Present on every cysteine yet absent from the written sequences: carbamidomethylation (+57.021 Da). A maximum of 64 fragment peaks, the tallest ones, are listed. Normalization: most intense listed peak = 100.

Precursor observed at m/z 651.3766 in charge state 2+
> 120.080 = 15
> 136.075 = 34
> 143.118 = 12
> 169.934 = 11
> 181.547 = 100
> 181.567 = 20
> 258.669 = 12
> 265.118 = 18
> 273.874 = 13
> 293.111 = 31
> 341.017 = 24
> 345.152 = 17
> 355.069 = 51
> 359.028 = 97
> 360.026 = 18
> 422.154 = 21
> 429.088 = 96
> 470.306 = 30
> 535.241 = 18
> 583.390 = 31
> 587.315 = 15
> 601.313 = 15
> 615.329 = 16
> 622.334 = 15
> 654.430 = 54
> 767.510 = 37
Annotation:
| m/z | ion |
|---|---|
| 136.08 | Imm-Y |
| 265.12 | a2 |
| 293.11 | b2 |
| 422.15 | b3 |
| 470.31 | y4 |
| 535.24 | b4 |
| 583.39 | y5 |
| 654.43 | y6 |
| 767.51 | y7 |
Possible sequences:
* YEELLAIPVVR - high
Modifications: none; Calculated mass: 1300.7391 Da; Precursor error: -0.3 ppm; Intensity explained: 33%; Cleavages seen: 6 of 10; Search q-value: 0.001; Peptide ends: one end was not made by the enzyme

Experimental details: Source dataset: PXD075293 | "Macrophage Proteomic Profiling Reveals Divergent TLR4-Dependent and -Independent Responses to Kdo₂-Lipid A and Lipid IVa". Sample species: Mus musculus. Urea lysis, TCEP reduction, iodoacetamide alkylation, overnight trypsin digestion, C18 ZipTip desalting; nano-LC C18 50 cm column, 190 min gradient, Orbitrap Fusion Eclipse, positive mode, data-dependent HCD, label-free. Sample conditions: strain: immortalized bone-marrow-derived macrophages (iBMDM); material: cells; genotype: wild type; treatment: Pam3CSK4 priming then transfected Kdo2-lipid A (double stimulation); time: 6 h priming then 24 h transfection. The digestion used trypsin. The fragments were produced by HCD.